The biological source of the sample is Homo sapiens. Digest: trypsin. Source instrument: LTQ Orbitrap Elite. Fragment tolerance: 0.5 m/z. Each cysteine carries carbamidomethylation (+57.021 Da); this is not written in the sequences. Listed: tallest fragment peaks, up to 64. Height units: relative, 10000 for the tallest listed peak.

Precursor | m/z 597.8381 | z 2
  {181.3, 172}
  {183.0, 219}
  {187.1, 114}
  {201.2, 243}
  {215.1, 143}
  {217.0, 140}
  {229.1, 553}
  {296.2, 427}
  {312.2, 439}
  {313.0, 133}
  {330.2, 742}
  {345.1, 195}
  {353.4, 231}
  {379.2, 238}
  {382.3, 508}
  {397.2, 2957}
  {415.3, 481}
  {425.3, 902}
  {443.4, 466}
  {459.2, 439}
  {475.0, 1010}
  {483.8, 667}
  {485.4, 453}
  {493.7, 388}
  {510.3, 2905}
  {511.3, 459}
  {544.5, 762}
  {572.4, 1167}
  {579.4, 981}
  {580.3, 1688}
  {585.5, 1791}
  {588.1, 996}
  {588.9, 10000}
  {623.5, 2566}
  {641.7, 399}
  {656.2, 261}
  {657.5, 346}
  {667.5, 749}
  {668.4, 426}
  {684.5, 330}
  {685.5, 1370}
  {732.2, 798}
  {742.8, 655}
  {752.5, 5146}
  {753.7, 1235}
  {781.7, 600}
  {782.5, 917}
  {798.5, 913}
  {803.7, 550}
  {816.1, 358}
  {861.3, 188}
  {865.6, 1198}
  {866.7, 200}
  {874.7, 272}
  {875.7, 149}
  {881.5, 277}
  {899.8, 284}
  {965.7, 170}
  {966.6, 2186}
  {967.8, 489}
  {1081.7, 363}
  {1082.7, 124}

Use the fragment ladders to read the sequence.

The precursor is at m/z 597.8381, its charge is 2+, and its neutral mass is 1193.662 Da.

y ions read from the C-terminal end; the starting point is water plus a proton (19.018):
y? 181.3: +162.3 = a gap (residues unknown)
y? 296.2: +114.9 = D
y? 397.2: +101.0 = T
y? 510.3: +113.1 = L/I
y? 623.5: +113.2 = L/I
y? 752.5: +129.0 = E
y? 865.6: +113.1 = L/I
y? 966.6: +101.0 = T
y? 1081.7: +115.1 = D
Subtracting the last y ion from MH+: 113.0 = L/I

b series, N-terminal end first, starting from the mass of a proton (1.007):
b2 229.1: +228.1 = a gap, perhaps D + L/I, or E + V, or M + P, or N + N
b3 330.2: +101.1 = T
b4 443.4: +113.2 = L/I
b5 572.4: +129.0 = E
b6 685.5: +113.1 = L/I
b7 798.5: +113.0 = L/I
Between the last b ion and the whole peptide (MH+ - H2O): 378.2 = a gap (residues unknown)

Reading, N- to C-terminus: LDTLELLTD[162.3 Da] (unresolved stretches are given as masses). L = Leu or Ile.

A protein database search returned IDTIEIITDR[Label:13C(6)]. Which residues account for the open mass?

Gap 162.3 -> R[Label:13C(6)] (162.121)
The whole peptide comes to 1193.660 Da, against 1193.662 measured.

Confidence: confident, 99%
Interpreted peaks: 181.3 = y1 | 201.2 = a2 | 229.1 = b2 | 296.2 = y2 | 330.2 = b3 | 379.2 = y3-H2O | 397.2 = y3 | 415.3 = a4 | 425.3 = b4-H2O | 443.4 = b4 | 475.0 = y8-H2O^2+ | 483.8 = y8^2+ | 510.3 = y4 | 511.3 = y4 iso1 | 572.4 = b5 | 588.9 = prec-H2O^2+ | 623.5 = y5 | 657.5 = a6 | 667.5 = b6-H2O | 668.4 = b6-H2O iso1 | 685.5 = b6 | 752.5 = y6 | 753.7 = y6 iso1 | 798.5 = b7 | 865.6 = y7 | 866.7 = y7 iso1 | 881.5 = b8-H2O | 966.6 = y8 | 967.8 = y8 iso1 | 1081.7 = y9 | 1082.7 = y9 iso1